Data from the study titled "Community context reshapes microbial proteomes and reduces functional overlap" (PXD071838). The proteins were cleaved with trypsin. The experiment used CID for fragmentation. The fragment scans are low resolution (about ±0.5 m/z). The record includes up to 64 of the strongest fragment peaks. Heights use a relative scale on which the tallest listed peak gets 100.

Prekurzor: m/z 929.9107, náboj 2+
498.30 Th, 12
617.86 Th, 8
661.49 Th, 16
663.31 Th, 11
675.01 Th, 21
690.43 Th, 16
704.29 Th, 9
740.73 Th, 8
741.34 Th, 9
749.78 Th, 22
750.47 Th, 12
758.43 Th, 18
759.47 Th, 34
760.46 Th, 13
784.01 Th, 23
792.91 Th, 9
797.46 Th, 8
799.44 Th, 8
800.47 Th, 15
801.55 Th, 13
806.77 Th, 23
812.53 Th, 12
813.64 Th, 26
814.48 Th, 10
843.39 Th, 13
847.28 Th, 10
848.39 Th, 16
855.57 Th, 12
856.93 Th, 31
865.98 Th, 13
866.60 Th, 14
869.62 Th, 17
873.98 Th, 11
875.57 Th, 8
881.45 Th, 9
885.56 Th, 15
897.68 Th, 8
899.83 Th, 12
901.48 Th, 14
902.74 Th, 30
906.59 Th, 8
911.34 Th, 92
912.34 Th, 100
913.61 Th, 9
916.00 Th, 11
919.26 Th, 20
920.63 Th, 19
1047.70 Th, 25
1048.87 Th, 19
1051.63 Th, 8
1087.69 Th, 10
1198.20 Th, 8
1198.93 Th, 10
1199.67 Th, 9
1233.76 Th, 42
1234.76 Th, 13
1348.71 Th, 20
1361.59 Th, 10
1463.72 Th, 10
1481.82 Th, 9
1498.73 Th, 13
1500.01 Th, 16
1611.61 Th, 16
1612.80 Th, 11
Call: MTYDDGEKEEYHLTK (high, 99%)
Modifications: none | Elemental formula: C80H119N19O30S | Calculated mass: 1857.8091 Da | Mass error: -1.2 ppm | Explained intensity: 27% | Backbone bonds with an ion: 9 of 14 | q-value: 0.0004 | Species: Butyrivibrio fibrisolvens
Fragment matches:
498.30 Th, 12 (y(4))
617.86 Th, 8 (?)
661.49 Th, 16 (y(5))
663.31 Th, 11 (?)
675.01 Th, 21 (y(11)(2+))
690.43 Th, 16 (?)
704.29 Th, 9 (?)
740.73 Th, 8 (?)
741.34 Th, 9 (?)
749.78 Th, 22 (?)
750.47 Th, 12 (?)
758.43 Th, 18 (?)
759.47 Th, 34 (?)
760.46 Th, 13 (?)
784.01 Th, 23 (?)
792.91 Th, 9 (?)
797.46 Th, 8 (b(13)-H2O(2+))
799.44 Th, 8 (?)
800.47 Th, 15 (?)
801.55 Th, 13 (?)
806.77 Th, 23 (?)
812.53 Th, 12 (b(7))
813.64 Th, 26 (?)
814.48 Th, 10 (?)
843.39 Th, 13 (?)
847.28 Th, 10 (?)
848.39 Th, 16 (?)
855.57 Th, 12 (?)
856.93 Th, 31 (b(14)(2+))
865.98 Th, 13 (?)
866.60 Th, 14 (?)
869.62 Th, 17 (?)
873.98 Th, 11 (?)
875.57 Th, 8 (?)
881.45 Th, 9 (?)
885.56 Th, 15 (?)
897.68 Th, 8 (?)
899.83 Th, 12 (?)
901.48 Th, 14 (y(7)-H2O)
902.74 Th, 30 (?)
906.59 Th, 8 (?)
911.34 Th, 92 (?)
912.34 Th, 100 (?)
913.61 Th, 9 (?)
916.00 Th, 11 (?)
919.26 Th, 20 (?)
920.63 Th, 19 (?)
1047.70 Th, 25 (y(8))
1048.87 Th, 19 (y(8)+i)
1051.63 Th, 8 (b(9)-H2O)
1087.69 Th, 10 (?)
1198.20 Th, 8 (?)
1198.93 Th, 10 (?)
1199.67 Th, 9 (?)
1233.76 Th, 42 (y(10))
1234.76 Th, 13 (y(10)+i)
1348.71 Th, 20 (y(11))
1361.59 Th, 10 (b(11))
1463.72 Th, 10 (y(12))
1481.82 Th, 9 (?)
1498.73 Th, 13 (b(12))
1500.01 Th, 16 (?)
1611.61 Th, 16 (b(13))
1612.80 Th, 11 (b(13)+i)